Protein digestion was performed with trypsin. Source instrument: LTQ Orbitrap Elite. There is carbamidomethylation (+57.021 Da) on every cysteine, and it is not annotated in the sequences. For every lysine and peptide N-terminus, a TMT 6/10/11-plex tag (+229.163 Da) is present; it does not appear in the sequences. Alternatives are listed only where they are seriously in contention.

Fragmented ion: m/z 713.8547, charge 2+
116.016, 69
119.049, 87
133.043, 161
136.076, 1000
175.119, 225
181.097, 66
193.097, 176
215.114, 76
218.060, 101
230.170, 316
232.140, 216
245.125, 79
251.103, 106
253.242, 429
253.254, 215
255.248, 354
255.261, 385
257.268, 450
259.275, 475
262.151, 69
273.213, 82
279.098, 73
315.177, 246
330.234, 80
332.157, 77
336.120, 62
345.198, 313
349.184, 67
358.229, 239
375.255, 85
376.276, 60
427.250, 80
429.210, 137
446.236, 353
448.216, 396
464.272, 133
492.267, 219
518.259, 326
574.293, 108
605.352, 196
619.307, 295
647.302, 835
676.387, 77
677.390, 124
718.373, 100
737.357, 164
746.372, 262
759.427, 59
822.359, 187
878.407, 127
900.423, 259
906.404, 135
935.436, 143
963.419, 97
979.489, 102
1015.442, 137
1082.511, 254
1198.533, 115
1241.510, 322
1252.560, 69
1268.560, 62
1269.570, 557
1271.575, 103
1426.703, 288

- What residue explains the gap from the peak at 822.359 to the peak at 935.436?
  Delta = 113.077; match: leucine or isoleucine (L/I) (residue mass 113.084).

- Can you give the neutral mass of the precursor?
  Neutral mass = 2 × (m/z − 1.00728) = 1425.695 Da.

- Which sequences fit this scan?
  {"DFLATSDSEGR": "confident"}

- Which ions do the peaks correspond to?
  175.119 is y1 | 215.114 is y2-NH3 | 230.170 is intact tag | 232.140 is y2 | 345.198 is b1 | 448.216 is y4 | 464.272 is a2 | 492.267 is b2 | 605.352 is b3 | 676.387 is b4 | 759.427 is b5-H2O | 822.359 is y8 | 935.436 is y9 | 979.489 is b7 | 1082.511 is y10 | 1426.703 is parent

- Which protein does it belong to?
  isopentenyl-diphosphate Delta-isomerase (MGAL_10B067752, A0A8B6GPW5), residues 217 to 227.